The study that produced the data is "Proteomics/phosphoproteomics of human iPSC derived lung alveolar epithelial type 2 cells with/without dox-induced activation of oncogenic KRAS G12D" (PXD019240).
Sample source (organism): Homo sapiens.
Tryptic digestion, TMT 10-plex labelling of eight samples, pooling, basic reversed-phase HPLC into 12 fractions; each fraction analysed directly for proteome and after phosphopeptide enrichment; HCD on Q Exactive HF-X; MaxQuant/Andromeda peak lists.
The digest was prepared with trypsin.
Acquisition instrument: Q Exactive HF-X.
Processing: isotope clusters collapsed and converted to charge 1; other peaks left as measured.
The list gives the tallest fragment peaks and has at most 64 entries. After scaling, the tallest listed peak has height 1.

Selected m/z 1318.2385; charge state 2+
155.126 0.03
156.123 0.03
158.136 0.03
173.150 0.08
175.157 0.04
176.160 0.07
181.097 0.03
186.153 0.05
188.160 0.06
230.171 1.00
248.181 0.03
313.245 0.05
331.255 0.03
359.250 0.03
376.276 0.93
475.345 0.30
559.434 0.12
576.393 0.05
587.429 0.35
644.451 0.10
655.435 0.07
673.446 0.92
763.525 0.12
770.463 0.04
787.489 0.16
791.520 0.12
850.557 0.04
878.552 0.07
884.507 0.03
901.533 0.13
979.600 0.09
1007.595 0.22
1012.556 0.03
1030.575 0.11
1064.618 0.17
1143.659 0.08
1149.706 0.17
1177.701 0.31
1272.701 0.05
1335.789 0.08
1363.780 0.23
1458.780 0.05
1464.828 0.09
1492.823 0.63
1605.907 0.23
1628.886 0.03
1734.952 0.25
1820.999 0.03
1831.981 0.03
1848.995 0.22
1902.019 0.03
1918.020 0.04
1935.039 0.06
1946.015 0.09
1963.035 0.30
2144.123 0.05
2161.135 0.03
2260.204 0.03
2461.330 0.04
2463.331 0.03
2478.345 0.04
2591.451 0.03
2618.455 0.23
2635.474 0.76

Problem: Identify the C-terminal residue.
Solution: K (lysine).

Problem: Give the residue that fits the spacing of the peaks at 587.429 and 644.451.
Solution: They sit 57.022 apart, and that matches glycine (G) (residue mass 57.021).

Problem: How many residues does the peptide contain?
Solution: 17 residues long.

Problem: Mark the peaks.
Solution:
376.276	y1
475.345	y2
576.393	y3
673.446	y4
787.489	y5
901.533	y6
1030.575	y7
1143.659	y8
1272.701	y9
1458.780	y10
1628.886	y12
587.429	b1
644.451	b2
791.520	b3
878.552	b4
1007.595	b5
1064.618	b6
1177.701	b7
1363.780	b8
1492.823	b9
1605.907	b10
1734.952	b11
1848.995	b12
1963.035	b13
2161.135	b15
2260.204	b16
359.250	y1-NH3
655.435	y4-H2O
770.463	y5-NH3
884.507	y6-NH3
1012.556	y7-H2O
1831.981	b12-NH3
1946.015	b13-NH3
2144.123	b15-NH3
559.434	a1
763.525	a3
850.557	a4
979.600	a5
1149.706	a7
1335.789	a8
1464.828	a9
1820.999	a12
1935.039	a13
2635.474	precursor
230.171	cleaved tag

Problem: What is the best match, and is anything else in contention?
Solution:
1) (tmt)-K(tmt)GFSEGLWEIENNPTVK(tmt) (prob. 99%)

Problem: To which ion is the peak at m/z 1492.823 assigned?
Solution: m/z 1492.823 is due to b9, that is, the first 9 residues (KGFSEGLWE), charge 1+.

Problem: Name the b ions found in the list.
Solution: b1, b2, b3, b4, b5, b6, b7, b8, b9, b10, b11, b12, b13, b15 and b16.

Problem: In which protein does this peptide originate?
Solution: Hepatoma-derived growth factor (HDGF, P51858), residues 80 to 96.